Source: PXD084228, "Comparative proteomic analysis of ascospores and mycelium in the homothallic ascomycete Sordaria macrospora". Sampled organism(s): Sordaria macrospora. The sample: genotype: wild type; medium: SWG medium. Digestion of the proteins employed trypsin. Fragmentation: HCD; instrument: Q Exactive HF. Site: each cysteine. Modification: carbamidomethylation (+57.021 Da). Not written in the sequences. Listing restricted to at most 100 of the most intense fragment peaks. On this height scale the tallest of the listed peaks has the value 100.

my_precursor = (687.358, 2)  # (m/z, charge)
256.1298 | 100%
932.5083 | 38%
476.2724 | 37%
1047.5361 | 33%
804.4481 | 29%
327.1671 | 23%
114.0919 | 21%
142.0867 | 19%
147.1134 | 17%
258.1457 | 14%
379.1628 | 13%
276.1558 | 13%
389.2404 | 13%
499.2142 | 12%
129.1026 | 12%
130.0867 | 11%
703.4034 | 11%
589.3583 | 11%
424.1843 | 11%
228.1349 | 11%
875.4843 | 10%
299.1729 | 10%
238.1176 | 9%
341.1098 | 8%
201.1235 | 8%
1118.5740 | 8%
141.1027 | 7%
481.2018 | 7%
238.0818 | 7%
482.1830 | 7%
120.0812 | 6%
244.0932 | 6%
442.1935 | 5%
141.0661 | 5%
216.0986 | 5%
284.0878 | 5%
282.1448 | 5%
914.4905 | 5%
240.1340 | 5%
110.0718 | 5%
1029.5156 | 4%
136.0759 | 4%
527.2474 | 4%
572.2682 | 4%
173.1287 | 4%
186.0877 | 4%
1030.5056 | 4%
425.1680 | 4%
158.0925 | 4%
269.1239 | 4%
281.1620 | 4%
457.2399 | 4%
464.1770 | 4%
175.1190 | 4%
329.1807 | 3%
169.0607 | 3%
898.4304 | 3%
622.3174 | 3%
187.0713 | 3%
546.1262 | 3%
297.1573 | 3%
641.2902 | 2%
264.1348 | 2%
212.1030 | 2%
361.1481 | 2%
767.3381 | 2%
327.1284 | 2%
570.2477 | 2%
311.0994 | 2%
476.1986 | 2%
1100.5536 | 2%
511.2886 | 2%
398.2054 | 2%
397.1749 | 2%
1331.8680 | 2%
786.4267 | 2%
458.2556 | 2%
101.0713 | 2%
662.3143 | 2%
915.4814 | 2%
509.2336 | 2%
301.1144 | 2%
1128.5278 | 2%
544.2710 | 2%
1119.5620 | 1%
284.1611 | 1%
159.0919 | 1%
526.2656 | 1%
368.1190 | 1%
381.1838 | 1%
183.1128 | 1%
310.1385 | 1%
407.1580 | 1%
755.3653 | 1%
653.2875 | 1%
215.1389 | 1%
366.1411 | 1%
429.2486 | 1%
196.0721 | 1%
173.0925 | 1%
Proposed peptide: [Formyl]-LNADGATNLSLEK
Chance of being right: 0.80
Competing matches: something unlisted, probability 0.20
Labelled peaks: 147.1134 y1, 276.1558 y2, 389.2404 y3, 476.2724 y4, 589.3583 y5, 703.4034 y6, 804.4481 y7, 875.4843 y8, 932.5083 y9, 1047.5361 y10, 1118.5740 y11, 142.0867 b1, 256.1298 b2, 327.1671 b3, 442.1935 b4, 499.2142 b5, 570.2477 b6, 898.4304 b9, 129.1026 y1-H2O, 130.0867 y1-NH3, 258.1457 y2-H2O, 914.4905 y9-H2O, 915.4814 y9-NH3, 1029.5156 y10-H2O, 1030.5056 y10-NH3, 1100.5536 y11-H2O, 238.1176 b2-H2O, 310.1385 b3-NH3, 424.1843 b4-H2O, 425.1680 b4-NH3, 481.2018 b5-H2O, 653.2875 b7-H2O, 767.3381 b8-H2O, 114.0919 a1, 228.1349 a2, 299.1729 a3, 158.0925 internal NA-CO, 173.0925 internal AT, 173.1287 internal LS-CO, 183.1128 internal LS-H2O, 186.0877 internal NA, 187.0713 internal AD, 201.1235 internal LS, 216.0986 internal TN, 244.0932 internal ADG, 301.1144 internal NAD, 329.1807 internal TNL